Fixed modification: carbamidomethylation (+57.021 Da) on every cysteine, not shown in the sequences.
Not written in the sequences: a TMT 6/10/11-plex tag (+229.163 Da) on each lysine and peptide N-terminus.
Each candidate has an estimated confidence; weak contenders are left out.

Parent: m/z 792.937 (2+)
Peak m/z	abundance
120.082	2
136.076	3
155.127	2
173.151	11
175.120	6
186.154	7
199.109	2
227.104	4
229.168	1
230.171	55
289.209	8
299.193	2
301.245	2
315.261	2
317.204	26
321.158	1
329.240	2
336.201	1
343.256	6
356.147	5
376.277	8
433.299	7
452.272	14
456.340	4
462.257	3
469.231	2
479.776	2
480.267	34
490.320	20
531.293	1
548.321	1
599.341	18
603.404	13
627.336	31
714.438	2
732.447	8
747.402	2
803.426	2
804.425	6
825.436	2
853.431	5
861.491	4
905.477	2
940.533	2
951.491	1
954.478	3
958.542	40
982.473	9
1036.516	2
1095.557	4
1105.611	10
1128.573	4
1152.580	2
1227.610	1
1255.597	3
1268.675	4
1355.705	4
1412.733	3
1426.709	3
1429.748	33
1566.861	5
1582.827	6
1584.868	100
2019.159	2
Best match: SYFPEELGGK
P(correct): 0.99
Elemental formula: C68[13C]8H115N13[15N]2O21 | Calculated monoisotopic mass: 1583.8601 Da | Bonds covered: 9 of 9 | Measured neutral mass: 1583.859 Da | Residues the ladder does not order: none
Ion assignments: [(120.082, "imm F"), (136.076, "imm Y"), (199.109, "PE-CO internal"), (227.104, "PE internal"), (230.171, "cleaved tag"), (289.209, "a1"), (317.204, "b1"), (356.147, "PEE internal"), (376.277, "y1"), (433.299, "y2"), (452.272, "a2"), (462.257, "b2-H2O"), (469.231, "PEEL internal"), (479.776, "y7 2+"), (480.267, "b2"), (490.320, "y3"), (599.341, "a3"), (603.404, "y4"), (627.336, "b3"), (714.438, "y5-H2O"), (732.447, "y5"), (825.436, "a5"), (853.431, "b5"), (861.491, "y6"), (940.533, "y7-H2O"), (954.478, "a6"), (958.542, "y7"), (982.473, "b6"), (1095.557, "b7"), (1105.611, "y8"), (1152.580, "b8"), (1268.675, "y9"), (1584.868, "precursor")]

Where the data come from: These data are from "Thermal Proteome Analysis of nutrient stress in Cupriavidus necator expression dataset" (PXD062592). In terms of species, the sample is from Cupriavidus necator H16. The proteins were cleaved with trypsin. Spectrometer: Q Exactive. Charge deconvolution was applied to those fragments whose charge was readable.